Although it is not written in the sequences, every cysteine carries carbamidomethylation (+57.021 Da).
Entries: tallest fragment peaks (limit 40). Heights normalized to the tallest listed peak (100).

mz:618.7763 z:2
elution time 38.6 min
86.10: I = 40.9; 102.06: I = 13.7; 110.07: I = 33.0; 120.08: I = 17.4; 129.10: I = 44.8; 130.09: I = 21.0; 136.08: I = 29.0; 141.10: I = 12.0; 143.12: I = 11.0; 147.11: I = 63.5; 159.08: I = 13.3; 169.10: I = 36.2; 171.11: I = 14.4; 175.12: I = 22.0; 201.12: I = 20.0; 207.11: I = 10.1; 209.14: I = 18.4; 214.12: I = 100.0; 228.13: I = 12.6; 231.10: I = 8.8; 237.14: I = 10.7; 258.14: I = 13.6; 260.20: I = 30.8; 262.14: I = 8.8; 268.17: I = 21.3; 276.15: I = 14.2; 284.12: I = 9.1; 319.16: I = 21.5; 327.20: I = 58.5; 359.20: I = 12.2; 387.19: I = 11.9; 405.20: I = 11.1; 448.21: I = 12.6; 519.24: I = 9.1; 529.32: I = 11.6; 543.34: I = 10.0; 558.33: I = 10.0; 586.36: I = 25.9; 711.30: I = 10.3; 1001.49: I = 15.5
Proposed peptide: EEPAVSMDSSGK
Estimated confidence: 0.60
Competing matches: AVSTNDPEM[Oxidation]EK [0.10]; another sequence or form [0.30]
Ions assigned for the leading candidate:
- 147.11: y1+
- 711.30: y7+
- 129.10: y1-H2O+
- 130.09: y1-NH3+
- 102.06: a1+
- 231.10: a2+

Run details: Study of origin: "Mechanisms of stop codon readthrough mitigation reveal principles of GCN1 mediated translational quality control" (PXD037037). Species listed for the study: Caenorhabditis elegans and Homo sapiens. Enzyme: trypsin. Measured on Q Exactive HF (HCD).